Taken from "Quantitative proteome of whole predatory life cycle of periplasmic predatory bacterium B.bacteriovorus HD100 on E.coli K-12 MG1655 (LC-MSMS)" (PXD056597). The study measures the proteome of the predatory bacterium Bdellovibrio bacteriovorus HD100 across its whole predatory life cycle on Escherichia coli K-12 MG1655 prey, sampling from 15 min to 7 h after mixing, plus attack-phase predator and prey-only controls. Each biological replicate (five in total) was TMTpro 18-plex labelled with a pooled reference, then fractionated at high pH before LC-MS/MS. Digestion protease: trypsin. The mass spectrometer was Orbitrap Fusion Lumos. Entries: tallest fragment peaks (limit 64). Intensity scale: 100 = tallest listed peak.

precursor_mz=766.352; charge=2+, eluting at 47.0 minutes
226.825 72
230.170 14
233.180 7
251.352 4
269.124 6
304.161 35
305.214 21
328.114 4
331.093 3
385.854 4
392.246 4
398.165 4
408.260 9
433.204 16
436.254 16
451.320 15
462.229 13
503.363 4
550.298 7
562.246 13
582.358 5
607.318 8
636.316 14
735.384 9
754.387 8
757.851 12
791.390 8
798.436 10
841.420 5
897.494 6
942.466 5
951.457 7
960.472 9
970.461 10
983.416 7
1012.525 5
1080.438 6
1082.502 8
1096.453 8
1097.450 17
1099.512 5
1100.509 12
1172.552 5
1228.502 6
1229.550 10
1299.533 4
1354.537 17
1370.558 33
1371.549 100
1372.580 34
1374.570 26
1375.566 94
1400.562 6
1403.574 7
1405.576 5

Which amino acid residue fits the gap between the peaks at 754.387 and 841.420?
Between the peaks lies a gap of 87.033, matching serine (S), for which the residue mass is 87.032.

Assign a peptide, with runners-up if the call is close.
[TMTpro]-MNGFSEEEER (confidence 99%)

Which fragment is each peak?
y(2): 304.161
y(3): 433.204
y(4): 562.246
y(9): 1096.453
b(1): 436.254
b(2): 550.298
b(3): 607.318
b(4): 754.387
b(5): 841.420
b(6): 970.461
b(7): 1099.512
a(1): 408.260
a(6): 942.466
whole tag: 305.214

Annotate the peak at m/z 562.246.
m/z 562.246: y(4), the last 4 residues (EEER), charge 1+.

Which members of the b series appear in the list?
b1, b2, b3, b4, b5, b6 and b7.

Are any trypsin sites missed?
No missed sites.

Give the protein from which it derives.
RNA polymerase sigma-54 factor (rpoN, Q6MPK9), residues 135 to 144.